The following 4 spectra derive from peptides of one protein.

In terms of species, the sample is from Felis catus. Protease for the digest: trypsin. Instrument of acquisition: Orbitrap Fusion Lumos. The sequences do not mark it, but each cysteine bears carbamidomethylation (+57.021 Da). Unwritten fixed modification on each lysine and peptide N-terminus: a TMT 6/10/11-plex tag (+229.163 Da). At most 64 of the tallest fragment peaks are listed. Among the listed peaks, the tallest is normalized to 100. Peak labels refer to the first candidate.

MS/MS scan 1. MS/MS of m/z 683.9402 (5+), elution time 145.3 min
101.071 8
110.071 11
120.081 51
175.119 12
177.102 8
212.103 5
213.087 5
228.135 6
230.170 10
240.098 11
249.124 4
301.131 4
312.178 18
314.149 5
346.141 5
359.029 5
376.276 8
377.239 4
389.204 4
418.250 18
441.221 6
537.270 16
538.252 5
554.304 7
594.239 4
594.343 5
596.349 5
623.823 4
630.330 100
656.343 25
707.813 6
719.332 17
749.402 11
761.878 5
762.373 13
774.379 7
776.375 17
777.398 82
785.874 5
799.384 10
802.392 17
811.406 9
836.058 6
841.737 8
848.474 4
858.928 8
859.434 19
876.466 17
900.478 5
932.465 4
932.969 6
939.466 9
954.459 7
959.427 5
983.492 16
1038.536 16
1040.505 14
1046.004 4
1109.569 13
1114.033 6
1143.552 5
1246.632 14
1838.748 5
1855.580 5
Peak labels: {"y1": 175.12, "y2": 312.18, "y3": 441.22, "y4": 554.30, "y6": 811.41, "y7": 939.47, "y8": 1038.54, "y9": 1109.57, "y10": 1246.63, "y10^2+": 623.82, "y13^2+": 802.39, "y14^2+": 858.93, "y15^2+": 932.47, "y17^2+": 1040.51, "y18^2+": 1114.03, "b2": 418.25, "b4": 630.33, "b5": 777.40, "b6": 876.47, "a5": 749.40, "a6": 848.47, "int PD": 213.09, "int VQ": 228.14, "int TF": 249.12, "int HY": 301.13, "immonium Q": 101.07, "immonium H": 110.07, "immonium F": 120.08, "tag ion": 230.17, "y15^2+ 13C": 932.97}
ID: STPDFVQQGFDTFLGHYHAVQQELEHR [99%]

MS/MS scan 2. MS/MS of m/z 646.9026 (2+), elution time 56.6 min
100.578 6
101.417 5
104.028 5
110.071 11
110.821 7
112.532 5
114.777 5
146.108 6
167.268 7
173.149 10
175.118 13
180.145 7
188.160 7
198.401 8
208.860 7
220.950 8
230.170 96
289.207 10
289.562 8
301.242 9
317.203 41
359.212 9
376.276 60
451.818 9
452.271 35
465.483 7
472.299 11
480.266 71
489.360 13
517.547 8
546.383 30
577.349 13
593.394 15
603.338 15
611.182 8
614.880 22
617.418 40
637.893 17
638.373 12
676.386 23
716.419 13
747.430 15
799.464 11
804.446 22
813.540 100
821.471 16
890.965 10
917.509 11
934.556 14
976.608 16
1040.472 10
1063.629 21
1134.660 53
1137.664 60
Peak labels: {"y1": 376.28, "y2": 489.36, "y3": 546.38, "y4": 617.42, "y6": 813.54, "y7": 976.61, "b1": 317.20, "b2": 480.27, "b4": 676.39, "b5": 747.43, "b6": 804.45, "a1": 289.21, "a2": 452.27, "precursor-H2O^2+": 637.89, "tag ion": 230.17}
ID: SYPVAGIK [99%]

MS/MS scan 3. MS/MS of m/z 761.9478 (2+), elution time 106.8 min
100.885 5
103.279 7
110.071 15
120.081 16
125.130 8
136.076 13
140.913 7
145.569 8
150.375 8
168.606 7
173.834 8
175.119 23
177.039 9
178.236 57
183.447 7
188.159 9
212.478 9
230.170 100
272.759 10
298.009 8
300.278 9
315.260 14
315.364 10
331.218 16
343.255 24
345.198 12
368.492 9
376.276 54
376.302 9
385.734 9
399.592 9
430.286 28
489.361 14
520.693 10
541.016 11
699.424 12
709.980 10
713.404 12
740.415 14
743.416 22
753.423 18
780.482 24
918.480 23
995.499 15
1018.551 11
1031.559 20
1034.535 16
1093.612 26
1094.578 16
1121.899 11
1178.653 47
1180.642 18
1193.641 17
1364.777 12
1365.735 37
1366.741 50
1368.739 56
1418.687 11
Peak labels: {"y1": 376.28, "y2": 489.36, "y5": 780.48, "y8": 1093.61, "y9": 1180.64, "b1": 343.26, "b2": 430.29, "b5": 743.42, "b8": 1034.54, "a1": 315.26, "immonium F": 120.08, "tag ion": 230.17}
ID: LSPTDGSFLK [99%]

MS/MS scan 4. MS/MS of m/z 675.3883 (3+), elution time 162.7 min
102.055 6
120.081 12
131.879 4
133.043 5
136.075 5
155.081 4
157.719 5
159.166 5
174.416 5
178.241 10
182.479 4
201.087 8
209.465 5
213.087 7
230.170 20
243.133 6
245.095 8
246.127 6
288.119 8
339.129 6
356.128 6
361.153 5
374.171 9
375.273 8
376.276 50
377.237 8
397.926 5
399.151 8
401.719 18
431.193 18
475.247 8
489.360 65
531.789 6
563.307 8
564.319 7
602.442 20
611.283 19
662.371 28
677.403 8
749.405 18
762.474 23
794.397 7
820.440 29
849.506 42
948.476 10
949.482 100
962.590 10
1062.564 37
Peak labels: {"y1": 376.28, "y2": 489.36, "y3": 602.44, "y4": 762.47, "y5": 849.51, "y6": 962.59, "b1": 377.24, "b3": 563.31, "b4": 662.37, "b5": 749.41, "b6": 820.44, "b7": 949.48, "b8": 1062.56, "int AE": 201.09, "int EL": 243.13, "int SAE": 288.12, "int LSC": 361.15, "immonium E": 102.06, "immonium F": 120.08, "immonium C(cam)": 133.04, "tag ion": 230.17}
ID: FDAVSAELLSCILK [99%]

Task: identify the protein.
Utrophin (UTRN, A0ABI7X2K6).